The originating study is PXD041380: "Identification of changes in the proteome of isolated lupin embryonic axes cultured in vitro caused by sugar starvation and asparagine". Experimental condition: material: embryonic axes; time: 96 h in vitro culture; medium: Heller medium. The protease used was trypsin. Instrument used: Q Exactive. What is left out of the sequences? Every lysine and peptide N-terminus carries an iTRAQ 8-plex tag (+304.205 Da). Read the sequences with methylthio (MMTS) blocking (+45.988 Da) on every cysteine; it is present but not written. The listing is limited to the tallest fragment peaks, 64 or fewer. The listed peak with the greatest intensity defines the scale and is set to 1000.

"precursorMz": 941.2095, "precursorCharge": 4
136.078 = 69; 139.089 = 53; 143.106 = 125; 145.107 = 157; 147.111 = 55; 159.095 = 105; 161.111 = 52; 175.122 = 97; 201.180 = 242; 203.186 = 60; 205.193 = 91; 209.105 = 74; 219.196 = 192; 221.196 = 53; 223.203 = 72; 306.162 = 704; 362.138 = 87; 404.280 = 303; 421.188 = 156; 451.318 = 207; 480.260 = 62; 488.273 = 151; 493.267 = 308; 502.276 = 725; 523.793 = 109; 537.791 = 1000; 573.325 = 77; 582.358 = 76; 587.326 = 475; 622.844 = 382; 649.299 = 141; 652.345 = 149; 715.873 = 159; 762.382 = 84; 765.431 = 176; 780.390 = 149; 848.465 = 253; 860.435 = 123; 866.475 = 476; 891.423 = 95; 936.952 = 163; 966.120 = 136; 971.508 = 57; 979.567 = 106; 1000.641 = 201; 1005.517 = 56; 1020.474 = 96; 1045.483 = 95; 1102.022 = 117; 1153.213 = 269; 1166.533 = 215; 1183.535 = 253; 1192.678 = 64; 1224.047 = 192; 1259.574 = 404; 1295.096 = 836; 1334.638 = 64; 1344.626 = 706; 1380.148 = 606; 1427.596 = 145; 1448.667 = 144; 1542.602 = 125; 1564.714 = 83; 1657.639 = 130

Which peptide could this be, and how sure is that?
- VVCLTHAVAADELKDDEDYEEILDDMR (confident, 99%)

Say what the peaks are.
| m/z | ion |
|---|---|
| 136.078 | immonium Y |
| 175.122 | y1 |
| 209.105 | int. HA |
| 306.162 | y2 |
| 404.280 | b1 |
| 421.188 | y3 |
| 493.267 | b6-H2O++ |
| 502.276 | b6++ |
| 537.791 | b7++ |
| 587.326 | b8++ |
| 622.844 | b9++ |
| 649.299 | y5 |
| 652.345 | b3 |
| 715.873 | b11++ |
| 762.382 | y6 |
| 765.431 | b4 |
| 780.390 | b12++ |
| 848.465 | b5-H2O |
| 860.435 | b18+++ |
| 866.475 | b5 |
| 891.423 | y7 |
| 936.952 | parent-NH3++++ |
| 966.120 | y22+++ |
| 1020.474 | y8 |
| 1045.483 | y14++ |
| 1102.022 | y15++ |
| 1166.533 | y16++ |
| 1183.535 | y9 |
| 1224.047 | y17++ |
| 1259.574 | y18++ |
| 1295.096 | y19++ |
| 1344.626 | y20++ |
| 1380.148 | y21++ |
| 1427.596 | y11 |
| 1448.667 | y22++ |
| 1657.639 | y13 |

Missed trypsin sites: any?
The peptide has 1, after K14.

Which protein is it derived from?
Putative U2 snRNP auxilliary factor, large subunit, splicing factor (Lalb_Chr15g0080491, A0A6A5PC89, Lupinus albus), residues 519 to 545; number of other genes with the same peptide: 1.

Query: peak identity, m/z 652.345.
At m/z 652.345 the ion is b3, which denotes the first 3 residues (VVC), charge 1+.